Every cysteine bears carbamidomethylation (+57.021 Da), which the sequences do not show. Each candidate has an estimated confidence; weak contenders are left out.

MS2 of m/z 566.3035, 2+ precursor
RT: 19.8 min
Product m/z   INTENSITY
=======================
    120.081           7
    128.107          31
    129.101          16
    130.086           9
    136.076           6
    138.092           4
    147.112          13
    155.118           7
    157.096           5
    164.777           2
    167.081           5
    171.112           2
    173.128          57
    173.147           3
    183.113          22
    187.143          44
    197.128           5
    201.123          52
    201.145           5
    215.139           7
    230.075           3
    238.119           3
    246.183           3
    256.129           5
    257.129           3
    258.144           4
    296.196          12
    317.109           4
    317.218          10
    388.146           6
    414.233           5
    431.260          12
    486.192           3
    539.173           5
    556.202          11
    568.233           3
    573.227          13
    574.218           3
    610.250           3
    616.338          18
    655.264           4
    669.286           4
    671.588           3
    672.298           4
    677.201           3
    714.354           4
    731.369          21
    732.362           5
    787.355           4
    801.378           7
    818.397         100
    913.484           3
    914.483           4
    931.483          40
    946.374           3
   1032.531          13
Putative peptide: VTISDNANAVK
Reliability: confident
PTMs: none; Formula: C47H82N14O18; Intensity explained: 74%; Bonds covered: 9 of 10; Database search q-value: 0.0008; Order not shown by the fragments: N6-A7
Matched peaks:
129.101	y1-H2O
130.086	y1-NH3
147.112	y1
171.112	AV internal
173.128	a2
183.113	b2-H2O
187.143	TI-CO internal
197.128	TI-H2O internal
201.123	b2
215.139	TI internal
230.075	DN internal
246.183	y2
296.196	b3-H2O
317.109	SDN internal
317.218	y3
388.146	SDNA internal
414.233	y4-NH3
431.260	y4
616.338	y6
731.369	y7
801.378	y8-NH3
818.397	y8
931.483	y9
1032.531	y10

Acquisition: The sample: organism: Plasmodium falciparum. Proteolysis was carried out with trypsin. The technique used to fragment the peptides was HCD.